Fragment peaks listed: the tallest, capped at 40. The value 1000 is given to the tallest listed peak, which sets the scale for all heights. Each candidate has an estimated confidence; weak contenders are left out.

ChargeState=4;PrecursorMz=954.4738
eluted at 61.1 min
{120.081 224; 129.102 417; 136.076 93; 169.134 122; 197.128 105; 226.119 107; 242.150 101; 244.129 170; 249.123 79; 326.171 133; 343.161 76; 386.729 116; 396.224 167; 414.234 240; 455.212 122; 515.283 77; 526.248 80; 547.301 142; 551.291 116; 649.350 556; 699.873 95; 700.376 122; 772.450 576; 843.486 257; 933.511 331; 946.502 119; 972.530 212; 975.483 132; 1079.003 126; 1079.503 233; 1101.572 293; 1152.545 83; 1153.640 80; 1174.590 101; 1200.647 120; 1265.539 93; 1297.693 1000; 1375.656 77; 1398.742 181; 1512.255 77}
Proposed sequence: VDKATFMVGSYGPRPEEYEFLTPVEEAPKGMLAR [0.90]
Share of listed intensity explained: 77% | Bonds covered: 12 of 33 | Neutral mass: 3813.866 Da
Marked peaks: [(120.081, "immonium F"), (136.076, "immonium Y"), (169.134, "internal PV-CO"), (197.128, "internal PV"), (244.129, "internal DK"), (249.123, "internal TF"), (326.171, "b3-NH3"), (386.729, "y7^2"), (396.224, "b4-H2O"), (414.234, "b4"), (455.212, "internal PVEE"), (515.283, "b5"), (526.248, "internal PVEEA"), (547.301, "y5"), (551.291, "y10^2"), (649.350, "y12^2"), (699.873, "y13^2"), (700.376, "y13^2+i"), (772.450, "y7"), (843.486, "y8"), (972.530, "y9"), (1079.003, "b19^2"), (1079.503, "b19^2+i"), (1101.572, "y10"), (1152.545, "b20^2"), (1200.647, "y11"), (1297.693, "y12"), (1398.742, "y13")]

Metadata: The biological source of the sample is Homo sapiens. Experimental condition: clinical group: histologically normal; time: adult; material: natural killer cells; extract: basic reversed-phase peptide fractionation; method: basic reversed-phase fractionation, LTQ Orbitrap Elite; fraction: 16. Digestion: trypsin. Note that fragmentation was by HCD.